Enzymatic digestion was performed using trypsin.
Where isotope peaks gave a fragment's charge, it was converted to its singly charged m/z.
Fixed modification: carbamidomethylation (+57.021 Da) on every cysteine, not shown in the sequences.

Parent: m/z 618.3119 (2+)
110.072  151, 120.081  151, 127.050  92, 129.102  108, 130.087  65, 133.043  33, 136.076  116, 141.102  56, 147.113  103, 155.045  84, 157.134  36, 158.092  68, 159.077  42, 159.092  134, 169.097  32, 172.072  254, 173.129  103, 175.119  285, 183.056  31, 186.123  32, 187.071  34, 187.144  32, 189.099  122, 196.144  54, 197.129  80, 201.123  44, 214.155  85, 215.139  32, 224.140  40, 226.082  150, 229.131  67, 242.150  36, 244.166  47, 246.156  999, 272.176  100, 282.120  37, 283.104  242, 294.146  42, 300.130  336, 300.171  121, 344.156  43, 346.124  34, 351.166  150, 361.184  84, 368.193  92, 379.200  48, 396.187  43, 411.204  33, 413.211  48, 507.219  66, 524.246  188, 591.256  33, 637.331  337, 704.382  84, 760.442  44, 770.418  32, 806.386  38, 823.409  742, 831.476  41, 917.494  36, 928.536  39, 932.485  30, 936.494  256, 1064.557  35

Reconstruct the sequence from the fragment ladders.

The neutral mass calculated from the precursor m/z 618.3119 and charge 2+ is 1234.609 Da.

y series, C-terminal residue first, counted from water plus a proton (19.018):
y1 175.119: +156.101 = R
y2 246.156: +71.037 = A
y3 361.184: +115.028 = D
y4 524.246: +163.062 = Y
y5 637.331: +113.085 = L/I
y6 823.409: +186.078 = W
y7 936.494: +113.085 = L/I
y8 1064.557: +128.063 = Q
Remainder from the last y ion to MH+: 171.06 = a gap, perhaps G + N

From a start of one proton (1.007), the b ions read from the N-terminal end:
b2 172.072: +171.065 = a gap, perhaps G + N
b3 300.130: +128.058 = Q
b4 413.211: +113.081 = L/I

Sequence with mass gaps: [171.065 Da]QLWLYDAR. Mass does not tell L from I, so L stands for either.

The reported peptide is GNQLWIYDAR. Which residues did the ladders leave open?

The gap of 171.065 is GN, calculated 171.064.
Its calculated mass is 1234.609 Da, and the precursor gives 1234.609.

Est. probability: 99%
Labelled peaks: 246.156: y2, 823.409: y6, 637.331: y5, 300.130: b3, 175.119: y1, 936.494: y7, 172.072: b2, 283.104: b3-NH3, 524.246: y4, 159.092: Imm-W, 300.171: int(LW), 136.076: Imm-Y, 272.176: int(LW-CO), 214.155: int(QL-CO), 155.045: b2-NH3, 361.184: y3, 158.092: y1-NH3, 229.131: y2-NH3, 507.219: y4-NH3, 413.211: b4, 344.156: y3-NH3, 396.187: b4-NH3, 159.077: int(DA-CO), 806.386: y6-NH3, 282.120: b3-H2O, 242.150: int(QL), 1064.557: y8, 187.071: int(DA)